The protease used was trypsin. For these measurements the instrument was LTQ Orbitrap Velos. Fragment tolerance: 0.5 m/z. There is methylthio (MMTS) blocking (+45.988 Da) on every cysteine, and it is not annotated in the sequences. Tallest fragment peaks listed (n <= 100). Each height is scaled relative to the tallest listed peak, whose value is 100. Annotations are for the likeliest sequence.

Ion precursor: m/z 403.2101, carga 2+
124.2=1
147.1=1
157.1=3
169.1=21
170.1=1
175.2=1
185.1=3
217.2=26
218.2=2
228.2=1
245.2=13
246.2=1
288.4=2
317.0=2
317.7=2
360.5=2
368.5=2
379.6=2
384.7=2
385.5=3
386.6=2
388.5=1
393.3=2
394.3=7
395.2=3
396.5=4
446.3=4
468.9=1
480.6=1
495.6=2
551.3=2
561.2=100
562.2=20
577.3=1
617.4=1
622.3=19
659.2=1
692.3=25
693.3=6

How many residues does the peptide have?
Residue count: 7.

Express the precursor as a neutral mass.
804.406 Da, from (m/z − 1.00728) × 2.

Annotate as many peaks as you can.
217.2: a2, 245.2: b2, 394.3: parent-18(2+), 446.3: y4, 561.2: y5, 562.2: y5 isotope, 692.3: y6, 693.3: y6 isotope

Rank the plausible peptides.
LMDEGLK, 99%

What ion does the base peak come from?
The peak at m/z 561.2 is y5: the last 5 residues (DEGLK), charge 1+.